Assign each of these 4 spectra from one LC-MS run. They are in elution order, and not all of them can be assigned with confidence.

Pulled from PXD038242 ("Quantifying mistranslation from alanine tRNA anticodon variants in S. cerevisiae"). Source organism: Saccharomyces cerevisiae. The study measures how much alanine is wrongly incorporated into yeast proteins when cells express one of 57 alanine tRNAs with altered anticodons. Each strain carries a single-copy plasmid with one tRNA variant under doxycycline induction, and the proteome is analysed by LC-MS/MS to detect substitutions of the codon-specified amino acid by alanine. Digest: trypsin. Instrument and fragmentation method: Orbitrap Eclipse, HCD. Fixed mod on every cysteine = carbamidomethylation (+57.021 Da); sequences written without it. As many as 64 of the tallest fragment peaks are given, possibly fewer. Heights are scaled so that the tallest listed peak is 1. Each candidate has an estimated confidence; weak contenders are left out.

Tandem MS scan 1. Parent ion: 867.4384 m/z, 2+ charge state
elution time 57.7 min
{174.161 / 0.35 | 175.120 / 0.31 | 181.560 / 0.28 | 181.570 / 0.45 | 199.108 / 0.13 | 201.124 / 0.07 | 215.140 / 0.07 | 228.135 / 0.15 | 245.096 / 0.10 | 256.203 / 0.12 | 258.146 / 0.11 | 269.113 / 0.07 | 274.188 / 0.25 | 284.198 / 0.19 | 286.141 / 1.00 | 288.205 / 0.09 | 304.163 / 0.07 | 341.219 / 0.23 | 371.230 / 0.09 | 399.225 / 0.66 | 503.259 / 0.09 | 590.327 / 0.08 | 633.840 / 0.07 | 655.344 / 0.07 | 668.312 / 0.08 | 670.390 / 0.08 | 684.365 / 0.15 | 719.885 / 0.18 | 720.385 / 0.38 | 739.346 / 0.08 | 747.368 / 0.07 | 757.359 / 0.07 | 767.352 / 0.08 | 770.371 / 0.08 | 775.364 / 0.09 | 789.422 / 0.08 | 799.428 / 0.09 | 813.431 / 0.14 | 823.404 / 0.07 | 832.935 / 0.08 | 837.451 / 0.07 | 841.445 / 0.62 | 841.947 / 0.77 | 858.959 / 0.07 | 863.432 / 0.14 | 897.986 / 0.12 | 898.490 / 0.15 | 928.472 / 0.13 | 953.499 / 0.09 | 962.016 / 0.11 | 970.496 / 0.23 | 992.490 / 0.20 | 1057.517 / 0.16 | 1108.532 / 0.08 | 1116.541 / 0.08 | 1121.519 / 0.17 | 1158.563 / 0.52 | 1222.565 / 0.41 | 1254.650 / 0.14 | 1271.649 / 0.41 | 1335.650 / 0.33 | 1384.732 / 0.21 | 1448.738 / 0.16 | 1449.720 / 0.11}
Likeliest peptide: DK(+42.01)LLTEEEK(+42.01)M(+15.99)LER
Confidence: 90%
Other candidates: n/a
Mass error: +4.0 ppm
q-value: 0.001
Interpreted peaks:
{174.161 / 0.35 "?" | 175.120 / 0.31 "y_1+" | 181.560 / 0.28 "?" | 181.570 / 0.45 "?" | 199.108 / 0.13 "?" | 201.124 / 0.07 "?" | 215.140 / 0.07 "?" | 228.135 / 0.15 "?" | 245.096 / 0.10 "?" | 256.203 / 0.12 "?" | 258.146 / 0.11 "a_2+" | 269.113 / 0.07 "b_2-NH3+" | 274.188 / 0.25 "?" | 284.198 / 0.19 "?" | 286.141 / 1.00 "b_2+" | 288.205 / 0.09 "?" | 304.163 / 0.07 "y_2+" | 341.219 / 0.23 "?" | 371.230 / 0.09 "a_3+" | 399.225 / 0.66 "b_3+" | 503.259 / 0.09 "?" | 590.327 / 0.08 "?" | 633.840 / 0.07 "?" | 655.344 / 0.07 "?" | 668.312 / 0.08 "?" | 670.390 / 0.08 "y_5-CH4SO+" | 684.365 / 0.15 "?" | 719.885 / 0.18 "?" | 720.385 / 0.38 "?" | 739.346 / 0.08 "?" | 747.368 / 0.07 "?" | 757.359 / 0.07 "?" | 767.352 / 0.08 "?" | 770.371 / 0.08 "?" | 775.364 / 0.09 "?" | 789.422 / 0.08 "?" | 799.428 / 0.09 "y_6-CH4SO+" | 813.431 / 0.14 "?" | 823.404 / 0.07 "?" | 832.935 / 0.08 "?" | 837.451 / 0.07 "?" | 841.445 / 0.62 "?" | 841.947 / 0.77 "?" | 858.959 / 0.07 "?" | 863.432 / 0.14 "y_6+" | 897.986 / 0.12 "?" | 898.490 / 0.15 "?" | 928.472 / 0.13 "y_7-CH4SO+" | 953.499 / 0.09 "?" | 962.016 / 0.11 "?" | 970.496 / 0.23 "?" | 992.490 / 0.20 "?" | 1057.517 / 0.16 "y_8-CH4SO+" | 1108.532 / 0.08 "?" | 1116.541 / 0.08 "?" | 1121.519 / 0.17 "y_8+" | 1158.563 / 0.52 "y_9-CH4SO+" | 1222.565 / 0.41 "y_9+" | 1254.650 / 0.14 "?" | 1271.649 / 0.41 "y_10-CH4SO+" | 1335.650 / 0.33 "y_10+" | 1384.732 / 0.21 "y_11-CH4SO+" | 1448.738 / 0.16 "y_11+" | 1449.720 / 0.11 "?"}

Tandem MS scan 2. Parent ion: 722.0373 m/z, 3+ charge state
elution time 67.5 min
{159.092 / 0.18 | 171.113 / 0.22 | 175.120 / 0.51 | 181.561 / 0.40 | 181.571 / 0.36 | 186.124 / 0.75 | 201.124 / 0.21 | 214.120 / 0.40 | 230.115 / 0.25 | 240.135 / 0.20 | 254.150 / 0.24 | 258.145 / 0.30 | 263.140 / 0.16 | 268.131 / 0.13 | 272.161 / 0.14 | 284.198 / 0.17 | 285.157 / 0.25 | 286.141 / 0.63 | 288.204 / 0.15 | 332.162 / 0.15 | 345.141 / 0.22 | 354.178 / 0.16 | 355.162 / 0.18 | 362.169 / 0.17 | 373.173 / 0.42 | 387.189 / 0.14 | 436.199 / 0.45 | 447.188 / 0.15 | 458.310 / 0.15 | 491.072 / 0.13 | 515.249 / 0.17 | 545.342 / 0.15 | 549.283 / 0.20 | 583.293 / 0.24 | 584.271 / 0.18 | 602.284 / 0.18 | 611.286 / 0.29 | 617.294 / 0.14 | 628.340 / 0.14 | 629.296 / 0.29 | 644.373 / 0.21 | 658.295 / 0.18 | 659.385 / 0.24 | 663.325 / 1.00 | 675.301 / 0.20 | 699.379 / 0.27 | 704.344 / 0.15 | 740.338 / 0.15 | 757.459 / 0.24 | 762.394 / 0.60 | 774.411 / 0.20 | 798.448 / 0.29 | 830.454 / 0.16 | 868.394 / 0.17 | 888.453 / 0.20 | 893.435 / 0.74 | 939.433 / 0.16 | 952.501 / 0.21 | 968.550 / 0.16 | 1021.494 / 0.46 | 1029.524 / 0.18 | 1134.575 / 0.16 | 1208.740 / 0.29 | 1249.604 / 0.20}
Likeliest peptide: NVASLTGTK(+42.01)DLQMVNITCR via the M+1 peak
Confidence: 99%
Other candidates: n/a
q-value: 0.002
Interpreted peaks:
{159.092 / 0.18 "?" | 171.113 / 0.22 "?" | 175.120 / 0.51 "y_1+" | 181.561 / 0.40 "?" | 181.571 / 0.36 "?" | 186.124 / 0.75 "a_2+" | 201.124 / 0.21 "?" | 214.120 / 0.40 "b_2+" | 230.115 / 0.25 "?" | 240.135 / 0.20 "int(VAS-H2O)" | 254.150 / 0.24 "int(ASL-H2O)" | 258.145 / 0.30 "int(VAS)" | 263.140 / 0.16 "?" | 268.131 / 0.13 "b_3-NH3+" | 272.161 / 0.14 "int(ASL)" | 284.198 / 0.17 "?" | 285.157 / 0.25 "b_3+" | 286.141 / 0.63 "?" | 288.204 / 0.15 "?" | 332.162 / 0.15 "y_5++" | 345.141 / 0.22 "?" | 354.178 / 0.16 "b_4-H2O+" | 355.162 / 0.18 "b_4-NH3+" | 362.169 / 0.17 "?" | 373.173 / 0.42 "?" | 387.189 / 0.14 "int(TK(+42.01)D)" | 436.199 / 0.45 "y_3+" | 447.188 / 0.15 "?" | 458.310 / 0.15 "?" | 491.072 / 0.13 "?" | 515.249 / 0.17 "?" | 545.342 / 0.15 "?" | 549.283 / 0.20 "y_4+" | 583.293 / 0.24 "?" | 584.271 / 0.18 "?" | 602.284 / 0.18 "?" | 611.286 / 0.29 "?" | 617.294 / 0.14 "?" | 628.340 / 0.14 "?" | 629.296 / 0.29 "?" | 644.373 / 0.21 "?" | 658.295 / 0.18 "?" | 659.385 / 0.24 "?" | 663.325 / 1.00 "y_5+" | 675.301 / 0.20 "?" | 699.379 / 0.27 "?" | 704.344 / 0.15 "?" | 740.338 / 0.15 "?" | 757.459 / 0.24 "?" | 762.394 / 0.60 "y_6+" | 774.411 / 0.20 "?" | 798.448 / 0.29 "?" | 830.454 / 0.16 "?" | 868.394 / 0.17 "?" | 888.453 / 0.20 "?" | 893.435 / 0.74 "y_7+" | 939.433 / 0.16 "?" | 952.501 / 0.21 "?" | 968.550 / 0.16 "?" | 1021.494 / 0.46 "y_8+" | 1029.524 / 0.18 "b_10+" | 1134.575 / 0.16 "y_9+" | 1208.740 / 0.29 "?" | 1249.604 / 0.20 "y_10+"}

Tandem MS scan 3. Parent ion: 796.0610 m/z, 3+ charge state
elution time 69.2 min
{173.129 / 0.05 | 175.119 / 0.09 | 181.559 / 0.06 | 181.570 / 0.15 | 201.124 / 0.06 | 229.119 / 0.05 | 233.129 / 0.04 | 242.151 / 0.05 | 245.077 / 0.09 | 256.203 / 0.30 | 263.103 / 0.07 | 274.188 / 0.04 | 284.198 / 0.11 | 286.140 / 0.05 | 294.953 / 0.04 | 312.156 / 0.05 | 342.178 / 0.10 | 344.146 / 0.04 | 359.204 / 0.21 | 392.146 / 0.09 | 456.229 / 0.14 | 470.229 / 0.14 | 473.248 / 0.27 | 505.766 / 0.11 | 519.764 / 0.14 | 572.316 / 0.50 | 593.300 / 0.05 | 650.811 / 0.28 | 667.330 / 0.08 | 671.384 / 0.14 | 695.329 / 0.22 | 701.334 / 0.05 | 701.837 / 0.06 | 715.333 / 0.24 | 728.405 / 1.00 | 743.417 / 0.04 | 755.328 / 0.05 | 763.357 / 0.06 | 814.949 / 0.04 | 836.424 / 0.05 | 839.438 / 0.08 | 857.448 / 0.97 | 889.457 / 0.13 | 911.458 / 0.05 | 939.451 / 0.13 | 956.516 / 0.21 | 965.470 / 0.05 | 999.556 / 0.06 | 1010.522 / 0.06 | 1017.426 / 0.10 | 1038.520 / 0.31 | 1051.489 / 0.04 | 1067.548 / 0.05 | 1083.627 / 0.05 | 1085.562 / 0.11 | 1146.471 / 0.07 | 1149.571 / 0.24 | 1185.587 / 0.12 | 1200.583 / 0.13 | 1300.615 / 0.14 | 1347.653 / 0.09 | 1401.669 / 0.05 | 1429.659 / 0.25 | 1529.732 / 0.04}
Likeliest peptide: K(+42.01)ICNHPFVFDEVEGVVNPSR via the M+1 peak
Confidence: 99%
Other candidates: n/a
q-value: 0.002
Interpreted peaks:
{173.129 / 0.05 "?" | 175.119 / 0.09 "y_1+" | 181.559 / 0.06 "?" | 181.570 / 0.15 "?" | 201.124 / 0.06 "int(EV-CO)" | 229.119 / 0.05 "int(EV)" | 233.129 / 0.04 "?" | 242.151 / 0.05 "?" | 245.077 / 0.09 "int(DE)" | 256.203 / 0.30 "a_2+" | 263.103 / 0.07 "int(FD)" | 274.188 / 0.04 "?" | 284.198 / 0.11 "b_2+" | 286.140 / 0.05 "int(VEG)" | 294.953 / 0.04 "?" | 312.156 / 0.05 "?" | 342.178 / 0.10 "y_3-NH3+" | 344.146 / 0.04 "int(DEV)" | 359.204 / 0.21 "y_3+" | 392.146 / 0.09 "int(FDE)" | 456.229 / 0.14 "?" | 470.229 / 0.14 "b_7++" | 473.248 / 0.27 "y_4+" | 505.766 / 0.11 "?" | 519.764 / 0.14 "b_8++" | 572.316 / 0.50 "y_5+" | 593.300 / 0.05 "b_9++" | 650.811 / 0.28 "b_10++" | 667.330 / 0.08 "?" | 671.384 / 0.14 "y_6+" | 695.329 / 0.22 "b_5+" | 701.334 / 0.05 "y_18+++" | 701.837 / 0.06 "?" | 715.333 / 0.24 "b_11++" | 728.405 / 1.00 "y_7+" | 743.417 / 0.04 "?" | 755.328 / 0.05 "?" | 763.357 / 0.06 "?" | 814.949 / 0.04 "?" | 836.424 / 0.05 "?" | 839.438 / 0.08 "y_8-H2O+" | 857.448 / 0.97 "y_8+" | 889.457 / 0.13 "?" | 911.458 / 0.05 "a_7+" | 939.451 / 0.13 "b_7+" | 956.516 / 0.21 "y_9+" | 965.470 / 0.05 "?" | 999.556 / 0.06 "?" | 1010.522 / 0.06 "a_8+" | 1017.426 / 0.10 "?" | 1038.520 / 0.31 "b_8+" | 1051.489 / 0.04 "y_18++" | 1067.548 / 0.05 "y_10-H2O+" | 1083.627 / 0.05 "?" | 1085.562 / 0.11 "y_10+" | 1146.471 / 0.07 "?" | 1149.571 / 0.24 "?" | 1185.587 / 0.12 "b_9+" | 1200.583 / 0.13 "y_11+" | 1300.615 / 0.14 "b_10+" | 1347.653 / 0.09 "y_12+" | 1401.669 / 0.05 "a_11+" | 1429.659 / 0.25 "b_11+" | 1529.732 / 0.04 "?"}

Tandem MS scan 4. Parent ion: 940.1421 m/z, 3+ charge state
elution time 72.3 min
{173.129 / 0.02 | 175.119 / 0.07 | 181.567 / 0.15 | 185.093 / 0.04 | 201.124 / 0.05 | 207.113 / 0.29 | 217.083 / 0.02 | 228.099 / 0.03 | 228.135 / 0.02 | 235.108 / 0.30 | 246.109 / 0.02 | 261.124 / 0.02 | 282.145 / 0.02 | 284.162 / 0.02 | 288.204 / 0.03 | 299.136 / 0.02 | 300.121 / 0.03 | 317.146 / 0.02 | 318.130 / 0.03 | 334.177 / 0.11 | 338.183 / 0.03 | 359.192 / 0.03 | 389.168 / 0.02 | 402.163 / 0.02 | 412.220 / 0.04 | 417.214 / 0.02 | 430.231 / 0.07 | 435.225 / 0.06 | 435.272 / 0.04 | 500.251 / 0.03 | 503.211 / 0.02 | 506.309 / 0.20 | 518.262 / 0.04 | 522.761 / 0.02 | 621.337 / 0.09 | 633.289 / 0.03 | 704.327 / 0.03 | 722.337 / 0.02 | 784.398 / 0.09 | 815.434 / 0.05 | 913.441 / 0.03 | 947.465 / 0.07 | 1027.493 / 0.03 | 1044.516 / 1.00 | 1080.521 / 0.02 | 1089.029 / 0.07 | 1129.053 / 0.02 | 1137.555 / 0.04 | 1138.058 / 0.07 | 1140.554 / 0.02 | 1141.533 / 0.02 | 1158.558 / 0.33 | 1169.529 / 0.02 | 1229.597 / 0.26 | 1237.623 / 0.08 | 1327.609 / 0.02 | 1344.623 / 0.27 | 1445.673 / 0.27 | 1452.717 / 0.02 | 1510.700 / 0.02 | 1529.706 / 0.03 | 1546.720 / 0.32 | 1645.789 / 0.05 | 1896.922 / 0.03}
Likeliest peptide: SSAIAIPPPSPASSTNTPNLFEK(+42.01)EYR via the M+2 peak
Confidence: 80%
Other candidates: SSAIAIPPPSPASSTN(+0.98)TPNLFEK(+42.01)EYR via the M+1 peak (5%)
Interpreted peaks (first sequence):
{173.129 / 0.02 "?" | 175.119 / 0.07 "y_1+" | 181.567 / 0.15 "?" | 185.093 / 0.04 "?" | 201.124 / 0.05 "?" | 207.113 / 0.29 "?" | 217.083 / 0.02 "?" | 228.099 / 0.03 "b_3-H2O+" | 228.135 / 0.02 "?" | 235.108 / 0.30 "?" | 246.109 / 0.02 "b_3+" | 261.124 / 0.02 "?" | 282.145 / 0.02 "?" | 284.162 / 0.02 "?" | 288.204 / 0.03 "?" | 299.136 / 0.02 "?" | 300.121 / 0.03 "?" | 317.146 / 0.02 "?" | 318.130 / 0.03 "?" | 334.177 / 0.11 "?" | 338.183 / 0.03 "y_2+" | 359.192 / 0.03 "b_4+" | 389.168 / 0.02 "?" | 402.163 / 0.02 "?" | 412.220 / 0.04 "b_5-H2O+" | 417.214 / 0.02 "?" | 430.231 / 0.07 "b_5+" | 435.225 / 0.06 "?" | 435.272 / 0.04 "?" | 500.251 / 0.03 "?" | 503.211 / 0.02 "?" | 506.309 / 0.20 "?" | 518.262 / 0.04 "?" | 522.761 / 0.02 "?" | 621.337 / 0.09 "?" | 633.289 / 0.03 "?" | 704.327 / 0.03 "?" | 722.337 / 0.02 "?" | 784.398 / 0.09 "?" | 815.434 / 0.05 "?" | 913.441 / 0.03 "y_6+" | 947.465 / 0.07 "?" | 1027.493 / 0.03 "?" | 1044.516 / 1.00 "?" | 1080.521 / 0.02 "y_19-NH3++" | 1089.029 / 0.07 "y_19++" | 1129.053 / 0.02 "y_20-NH3++" | 1137.555 / 0.04 "y_20++" | 1138.058 / 0.07 "y_20++ isotope" | 1140.554 / 0.02 "?" | 1141.533 / 0.02 "?" | 1158.558 / 0.33 "?" | 1169.529 / 0.02 "?" | 1229.597 / 0.26 "?" | 1237.623 / 0.08 "y_9+" | 1327.609 / 0.02 "?" | 1344.623 / 0.27 "?" | 1445.673 / 0.27 "?" | 1452.717 / 0.02 "y_11+" | 1510.700 / 0.02 "?" | 1529.706 / 0.03 "?" | 1546.720 / 0.32 "?" | 1645.789 / 0.05 "?" | 1896.922 / 0.03 "?"}